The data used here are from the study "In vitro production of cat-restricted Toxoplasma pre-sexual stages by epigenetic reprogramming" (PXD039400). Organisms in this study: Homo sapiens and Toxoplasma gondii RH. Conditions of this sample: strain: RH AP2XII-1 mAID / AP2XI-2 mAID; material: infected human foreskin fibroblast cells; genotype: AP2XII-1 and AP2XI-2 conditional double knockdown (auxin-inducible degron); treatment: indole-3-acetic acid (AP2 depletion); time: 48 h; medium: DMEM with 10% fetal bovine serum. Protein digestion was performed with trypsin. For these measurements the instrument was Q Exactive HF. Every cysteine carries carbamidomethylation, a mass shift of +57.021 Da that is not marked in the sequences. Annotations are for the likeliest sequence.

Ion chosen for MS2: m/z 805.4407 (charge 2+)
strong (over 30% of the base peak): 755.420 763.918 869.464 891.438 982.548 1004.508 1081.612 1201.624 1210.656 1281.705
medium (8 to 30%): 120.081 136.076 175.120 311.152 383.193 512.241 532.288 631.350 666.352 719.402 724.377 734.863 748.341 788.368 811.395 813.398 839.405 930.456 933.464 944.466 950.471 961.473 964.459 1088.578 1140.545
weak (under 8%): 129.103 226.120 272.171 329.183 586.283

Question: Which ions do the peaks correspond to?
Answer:
175.120  y1 +R
272.171  y2 +P
755.420  y6
869.464  y7 +N
982.548  y8 +L
1081.612  y9 +V
1210.656  y10 +E
1281.705  y11 +A
329.183  b3 +QSL
383.193  b4-NH3
512.241  b5-NH3
724.377  b7-NH3

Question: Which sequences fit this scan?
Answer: QSLAEVLNPSLWPR (prob. 99%)